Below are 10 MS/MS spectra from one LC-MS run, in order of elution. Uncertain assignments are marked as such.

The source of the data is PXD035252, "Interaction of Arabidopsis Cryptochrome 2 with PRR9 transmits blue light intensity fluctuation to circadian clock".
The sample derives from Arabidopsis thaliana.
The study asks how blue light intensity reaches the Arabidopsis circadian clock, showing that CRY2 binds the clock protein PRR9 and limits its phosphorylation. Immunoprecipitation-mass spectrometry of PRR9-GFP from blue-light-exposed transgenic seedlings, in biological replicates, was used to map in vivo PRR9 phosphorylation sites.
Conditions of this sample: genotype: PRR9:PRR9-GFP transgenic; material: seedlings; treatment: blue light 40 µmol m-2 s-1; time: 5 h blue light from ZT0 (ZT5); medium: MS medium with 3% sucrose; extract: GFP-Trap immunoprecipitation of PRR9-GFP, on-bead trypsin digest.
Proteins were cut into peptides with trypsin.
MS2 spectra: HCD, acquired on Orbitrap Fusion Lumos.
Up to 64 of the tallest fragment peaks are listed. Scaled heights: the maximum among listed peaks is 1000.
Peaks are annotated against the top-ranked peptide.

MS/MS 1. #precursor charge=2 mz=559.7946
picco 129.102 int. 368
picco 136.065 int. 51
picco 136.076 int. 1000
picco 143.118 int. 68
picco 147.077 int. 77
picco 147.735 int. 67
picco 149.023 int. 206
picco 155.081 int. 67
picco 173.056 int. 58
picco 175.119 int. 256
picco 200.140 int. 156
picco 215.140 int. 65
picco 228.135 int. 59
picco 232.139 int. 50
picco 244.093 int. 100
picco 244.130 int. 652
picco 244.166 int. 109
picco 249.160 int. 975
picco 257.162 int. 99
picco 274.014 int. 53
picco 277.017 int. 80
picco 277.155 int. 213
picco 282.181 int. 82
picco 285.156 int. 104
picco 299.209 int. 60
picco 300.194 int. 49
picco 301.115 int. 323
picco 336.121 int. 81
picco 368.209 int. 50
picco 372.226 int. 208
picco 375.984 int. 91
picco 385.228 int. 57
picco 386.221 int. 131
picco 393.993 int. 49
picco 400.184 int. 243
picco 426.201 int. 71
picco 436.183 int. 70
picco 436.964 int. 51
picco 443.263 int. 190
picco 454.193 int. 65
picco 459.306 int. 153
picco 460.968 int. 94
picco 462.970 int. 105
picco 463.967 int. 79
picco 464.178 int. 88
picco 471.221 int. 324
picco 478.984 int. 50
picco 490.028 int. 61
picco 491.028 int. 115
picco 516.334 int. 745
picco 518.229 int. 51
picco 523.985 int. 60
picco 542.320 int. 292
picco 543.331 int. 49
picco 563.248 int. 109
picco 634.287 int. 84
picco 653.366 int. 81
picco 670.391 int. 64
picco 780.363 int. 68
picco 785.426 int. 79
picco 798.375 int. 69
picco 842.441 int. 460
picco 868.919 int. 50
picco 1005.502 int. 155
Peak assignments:
147.08 y2 +GA
244.13 y3 +P
372.23 y4 +K
443.26 y5 +A
670.39 y7 +QV
785.43 y8 +D
842.44 y9 +G
1005.50 y10 +Y
277.16 b2 +IY
653.37 y7-NH3
249.16 a2
155.08 int PG
173.06 int GD
200.14 int AK
228.14 int QV
244.09 int DQ
299.21 int VAK
301.12 int GDQ
336.12 int YGD
400.18 int GDQV
464.18 int YGDQ
136.08 Y immonium
Candidate peptides:
1. IYGDQVAKPGA: near certain
Bond coverage: 8 of 10
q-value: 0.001
Neutral mass: 1117.575 Da

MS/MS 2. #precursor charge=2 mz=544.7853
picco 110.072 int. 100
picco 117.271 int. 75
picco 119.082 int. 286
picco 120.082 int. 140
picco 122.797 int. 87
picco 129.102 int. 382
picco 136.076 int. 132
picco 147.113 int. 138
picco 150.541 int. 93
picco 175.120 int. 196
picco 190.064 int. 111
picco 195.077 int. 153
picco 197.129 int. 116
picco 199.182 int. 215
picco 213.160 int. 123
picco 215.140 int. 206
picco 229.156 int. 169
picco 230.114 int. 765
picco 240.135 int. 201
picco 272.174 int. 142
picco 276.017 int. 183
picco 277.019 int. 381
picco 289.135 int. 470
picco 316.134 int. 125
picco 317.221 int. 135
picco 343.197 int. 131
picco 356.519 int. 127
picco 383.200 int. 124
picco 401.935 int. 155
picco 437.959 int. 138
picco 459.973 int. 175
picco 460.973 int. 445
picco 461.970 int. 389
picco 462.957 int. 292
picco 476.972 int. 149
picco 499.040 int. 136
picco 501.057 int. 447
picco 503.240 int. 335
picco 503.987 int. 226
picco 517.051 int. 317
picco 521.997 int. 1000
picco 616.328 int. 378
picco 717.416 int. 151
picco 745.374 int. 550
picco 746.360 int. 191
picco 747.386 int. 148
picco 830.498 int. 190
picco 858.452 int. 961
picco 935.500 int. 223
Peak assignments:
175.12 y1 +R
272.17 y2 +P
503.24 y4 +AC[Carbamidomethyl]
616.33 y5 +I
745.37 y6 +E
858.45 y7 +L
230.11 b2 +TQ
343.20 b3 +L
Candidate peptides:
1. TQLEIAC[Carbamidomethyl]PR as its M+1 isotope: near certain
Bond coverage: 6 of 8
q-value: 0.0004
Neutral mass: 1087.556 Da (M+1 peak)

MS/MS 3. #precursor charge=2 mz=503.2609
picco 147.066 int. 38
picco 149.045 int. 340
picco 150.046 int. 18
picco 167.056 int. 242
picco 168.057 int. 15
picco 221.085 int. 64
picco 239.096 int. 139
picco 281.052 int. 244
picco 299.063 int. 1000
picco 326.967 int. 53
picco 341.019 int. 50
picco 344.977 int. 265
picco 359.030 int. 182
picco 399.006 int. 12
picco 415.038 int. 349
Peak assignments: no assignments
Candidate peptides:
1. KAWPYVQN: toss-up
Neutral mass: 1004.507 Da

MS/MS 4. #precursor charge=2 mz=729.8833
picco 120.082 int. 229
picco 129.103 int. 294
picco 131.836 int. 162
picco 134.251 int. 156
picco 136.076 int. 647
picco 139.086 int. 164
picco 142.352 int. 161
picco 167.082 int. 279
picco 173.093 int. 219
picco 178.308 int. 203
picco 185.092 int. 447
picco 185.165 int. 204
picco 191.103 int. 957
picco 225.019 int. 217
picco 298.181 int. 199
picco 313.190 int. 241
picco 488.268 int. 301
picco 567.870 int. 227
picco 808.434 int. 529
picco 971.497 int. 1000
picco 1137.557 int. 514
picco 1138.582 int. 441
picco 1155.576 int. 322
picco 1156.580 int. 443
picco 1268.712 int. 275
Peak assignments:
191.10 y2 +TA
488.27 y5 +PSI
313.19 b3 +KPS
808.43 b8
971.50 b9 +Y
1155.58 b11 +PS
173.09 y2-H2O
1137.56 b11-H2O
167.08 int PS-H2O
185.09 int PS
136.08 Y immonium
1156.58 b11 iso1
Candidate peptides:
1. KPSPGNLNYPSITA: very likely
Bond coverage: 5 of 13
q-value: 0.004
Neutral mass: 1457.752 Da

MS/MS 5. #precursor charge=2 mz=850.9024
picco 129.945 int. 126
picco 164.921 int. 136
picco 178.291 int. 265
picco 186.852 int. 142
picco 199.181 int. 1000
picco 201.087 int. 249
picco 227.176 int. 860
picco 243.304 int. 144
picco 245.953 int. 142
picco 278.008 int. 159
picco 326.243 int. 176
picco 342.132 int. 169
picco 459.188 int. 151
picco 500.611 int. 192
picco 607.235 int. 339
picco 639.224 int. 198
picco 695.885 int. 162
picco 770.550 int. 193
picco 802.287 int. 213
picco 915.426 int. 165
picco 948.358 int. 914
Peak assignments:
607.24 y4
948.36 y7 +PED
227.18 b2 +II
326.24 b3 +V
199.18 a2
201.09 int AE
342.13 int PED
639.22 int PEDHC[Carbamidomethyl]
802.29 int PEDHC[Carbamidomethyl]Y
Candidate peptides:
1. IIVAENLPEDHC[Carbamidomethyl]YQ: very likely
Bond coverage: 4 of 13
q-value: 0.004
Neutral mass: 1699.790 Da

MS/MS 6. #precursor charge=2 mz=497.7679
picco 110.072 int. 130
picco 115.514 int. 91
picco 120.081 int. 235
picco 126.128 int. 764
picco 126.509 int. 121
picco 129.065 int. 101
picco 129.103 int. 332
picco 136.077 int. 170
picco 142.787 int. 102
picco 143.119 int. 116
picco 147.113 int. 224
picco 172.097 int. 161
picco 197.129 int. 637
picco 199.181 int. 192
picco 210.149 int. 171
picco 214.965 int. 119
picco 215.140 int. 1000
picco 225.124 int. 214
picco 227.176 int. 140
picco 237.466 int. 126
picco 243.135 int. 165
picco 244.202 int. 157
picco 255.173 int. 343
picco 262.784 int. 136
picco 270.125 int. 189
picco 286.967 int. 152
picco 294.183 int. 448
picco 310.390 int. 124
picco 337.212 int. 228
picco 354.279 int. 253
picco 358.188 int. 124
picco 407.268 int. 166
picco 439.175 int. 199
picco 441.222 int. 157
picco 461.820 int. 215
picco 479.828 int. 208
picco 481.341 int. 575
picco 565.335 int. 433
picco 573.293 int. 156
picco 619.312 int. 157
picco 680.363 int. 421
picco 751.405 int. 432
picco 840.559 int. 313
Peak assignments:
147.11 y1 +K
294.18 y2 +F
407.27 y3 +L
565.34 y5 +GT
680.36 y6 +D
751.41 y7 +A
243.14 b2 +EL
129.10 y1-H2O
225.12 b2-H2O
215.14 a2
120.08 F immonium
Candidate peptides:
1. ELADGTLFK as its M+1 isotope: near certain
Bond coverage: 6 of 8
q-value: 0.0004
Neutral mass: 993.521 Da (M+1 peak)

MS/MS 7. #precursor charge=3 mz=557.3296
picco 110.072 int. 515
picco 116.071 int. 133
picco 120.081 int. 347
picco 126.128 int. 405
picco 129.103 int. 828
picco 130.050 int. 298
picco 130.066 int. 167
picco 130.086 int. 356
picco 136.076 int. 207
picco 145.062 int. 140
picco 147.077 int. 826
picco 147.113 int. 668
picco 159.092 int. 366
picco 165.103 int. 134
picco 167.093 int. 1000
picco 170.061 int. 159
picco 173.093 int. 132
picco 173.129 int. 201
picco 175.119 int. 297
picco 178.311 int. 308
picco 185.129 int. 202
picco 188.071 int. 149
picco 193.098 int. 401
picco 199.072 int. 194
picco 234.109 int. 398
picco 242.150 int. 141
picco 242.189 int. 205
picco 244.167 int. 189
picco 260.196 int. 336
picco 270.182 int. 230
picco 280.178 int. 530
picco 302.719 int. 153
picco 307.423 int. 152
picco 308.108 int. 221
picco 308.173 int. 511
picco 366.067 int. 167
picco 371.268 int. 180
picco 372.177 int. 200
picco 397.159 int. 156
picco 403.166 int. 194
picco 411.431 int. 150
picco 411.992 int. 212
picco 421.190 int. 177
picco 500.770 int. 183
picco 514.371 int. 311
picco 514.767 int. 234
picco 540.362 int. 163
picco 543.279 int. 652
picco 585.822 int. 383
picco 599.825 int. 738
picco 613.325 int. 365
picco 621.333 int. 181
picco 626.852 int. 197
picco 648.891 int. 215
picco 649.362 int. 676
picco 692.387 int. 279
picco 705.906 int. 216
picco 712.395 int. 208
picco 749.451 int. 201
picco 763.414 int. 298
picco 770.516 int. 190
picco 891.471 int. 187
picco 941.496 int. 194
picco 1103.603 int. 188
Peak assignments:
147.11 y1 +K
260.20 y2 +L
770.52 y7
308.17 b2 +H[Carbamidomethyl]L
621.33 b5 +ALE
763.41 b7 +AA
514.77 b9++ +HQ
543.28 b10++ +G
599.83 b11++ +I
649.36 b12++ +V
705.91 b13++ +L
129.10 y1-H2O
130.09 y1-NH3
242.19 y2-H2O
167.09 a1
280.18 a2
270.18 int GIV
110.07 H immonium
Candidate peptides:
1. H[Carbamidomethyl]LALEAAHQGIVLLK: long shot
2. [Carbamidomethyl]-HLALEAAHQGIVLLK: long shot
Neutral mass: 1668.967 Da

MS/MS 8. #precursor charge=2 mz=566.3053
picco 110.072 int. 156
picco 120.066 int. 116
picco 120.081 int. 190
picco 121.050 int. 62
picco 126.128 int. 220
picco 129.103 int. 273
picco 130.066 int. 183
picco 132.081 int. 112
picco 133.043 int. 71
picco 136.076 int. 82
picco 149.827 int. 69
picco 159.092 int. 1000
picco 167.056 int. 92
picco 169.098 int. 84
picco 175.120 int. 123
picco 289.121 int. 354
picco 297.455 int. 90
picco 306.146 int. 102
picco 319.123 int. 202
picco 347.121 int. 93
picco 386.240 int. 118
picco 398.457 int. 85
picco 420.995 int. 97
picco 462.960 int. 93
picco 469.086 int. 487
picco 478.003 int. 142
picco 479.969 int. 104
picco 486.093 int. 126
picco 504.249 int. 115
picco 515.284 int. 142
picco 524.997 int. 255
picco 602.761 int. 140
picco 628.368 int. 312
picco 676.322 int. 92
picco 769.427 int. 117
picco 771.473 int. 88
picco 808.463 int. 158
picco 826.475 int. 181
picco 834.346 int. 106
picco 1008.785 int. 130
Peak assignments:
120.07 y1 +T
306.15 y2 +W
504.25 y4 +PT
386.24 b4
515.28 b5 +E
628.37 b6 +L
826.48 b8 +PT
808.46 b8-H2O
159.09 W immonium
Candidate peptides:
1. SGKIELPTWT: near certain
Bond coverage: 5 of 9
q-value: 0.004
Neutral mass: 1130.596 Da

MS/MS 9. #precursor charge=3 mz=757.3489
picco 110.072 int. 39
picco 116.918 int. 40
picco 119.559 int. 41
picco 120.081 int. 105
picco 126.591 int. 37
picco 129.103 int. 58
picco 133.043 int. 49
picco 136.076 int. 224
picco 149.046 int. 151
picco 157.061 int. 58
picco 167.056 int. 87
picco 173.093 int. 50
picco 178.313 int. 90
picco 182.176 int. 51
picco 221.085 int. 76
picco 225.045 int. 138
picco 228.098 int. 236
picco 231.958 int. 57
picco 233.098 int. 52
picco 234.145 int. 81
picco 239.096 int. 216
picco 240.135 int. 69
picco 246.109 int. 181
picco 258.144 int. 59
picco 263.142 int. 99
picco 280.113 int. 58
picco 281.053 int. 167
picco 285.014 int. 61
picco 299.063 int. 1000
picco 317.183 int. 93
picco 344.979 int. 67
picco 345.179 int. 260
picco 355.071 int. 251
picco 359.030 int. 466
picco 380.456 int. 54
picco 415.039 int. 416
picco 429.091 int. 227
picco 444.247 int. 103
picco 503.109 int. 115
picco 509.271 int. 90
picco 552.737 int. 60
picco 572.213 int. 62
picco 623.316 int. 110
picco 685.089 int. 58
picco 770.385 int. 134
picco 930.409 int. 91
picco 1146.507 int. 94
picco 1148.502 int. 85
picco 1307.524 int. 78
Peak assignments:
234.15 y2 +SK
509.27 y5 +GAF
623.32 y6 +N
770.39 y7 +F
930.41 y8 +C[Carbamidomethyl]
246.11 b3 +SSA
345.18 b4 +V
444.25 b5 +V
129.10 y1-H2O
157.06 b2-H2O
228.10 b3-H2O
317.18 a4
240.14 int SAV-H2O
258.14 int SAV
120.08 F immonium
133.04 C(cam) immonium
136.08 Y immonium
Candidate peptides:
1. SSAVVVGTVYC[Carbamidomethyl]DTC[Carbamidomethyl]FNGAFSK as its M+1 isotope: very likely
Bond coverage: 8 of 20
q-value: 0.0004
Neutral mass: 2269.025 Da (M+1 peak)

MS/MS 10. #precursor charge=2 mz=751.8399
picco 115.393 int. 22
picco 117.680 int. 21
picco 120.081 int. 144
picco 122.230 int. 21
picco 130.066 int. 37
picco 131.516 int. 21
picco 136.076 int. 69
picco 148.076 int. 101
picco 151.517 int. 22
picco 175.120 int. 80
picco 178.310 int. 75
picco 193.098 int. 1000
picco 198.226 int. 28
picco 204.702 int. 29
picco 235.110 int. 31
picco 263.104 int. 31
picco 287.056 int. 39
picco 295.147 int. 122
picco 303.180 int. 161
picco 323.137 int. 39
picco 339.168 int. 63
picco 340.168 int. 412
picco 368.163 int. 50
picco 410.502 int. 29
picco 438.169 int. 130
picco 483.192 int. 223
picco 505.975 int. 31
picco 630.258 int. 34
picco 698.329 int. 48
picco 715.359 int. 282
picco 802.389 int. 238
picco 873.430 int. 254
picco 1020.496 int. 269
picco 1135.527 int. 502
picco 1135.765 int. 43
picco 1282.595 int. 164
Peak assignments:
175.12 y1 +R
303.18 y2 +Q
715.36 y5 +PWE
802.39 y6 +S
873.43 y7 +A
1020.50 y8 +F
1135.53 y9 +D
1282.60 y10 +F
368.16 b2 +[Carbamidomethyl]-YF
483.19 b3 +D
630.26 b4 +F
698.33 y5-NH3
193.10 a1
340.17 a2
235.11 int FD-CO
263.10 int FD
120.08 F immonium
136.08 Y immonium
Candidate peptides:
1. [Carbamidomethyl]-YFDFASPWEQR: likely
Neutral mass: 1501.665 Da